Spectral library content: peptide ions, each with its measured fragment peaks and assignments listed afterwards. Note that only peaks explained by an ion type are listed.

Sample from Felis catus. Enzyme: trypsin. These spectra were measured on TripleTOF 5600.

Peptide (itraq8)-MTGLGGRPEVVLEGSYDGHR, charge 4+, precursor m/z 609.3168
110.073 / 33 Imm-H; 136.076 / 94 Imm-Y; 175.119 / 65 y(1); 305.215 / 17 whole tag
312.183 / 18 y(2); 369.202 / 100 y(3); 436.250 / 30 b(1); 484.224 / 28 y(4)
647.296 / 23 y(5); 651.870 / 35 b(10)^2; 734.325 / 29 y(6); 791.348 / 47 y(7)
920.385 / 23 y(8); 1203.640 / 80 b(9); 1401.780 / 75 b(11); 1514.841 / 32 b(12)
Confidence in the match: 99%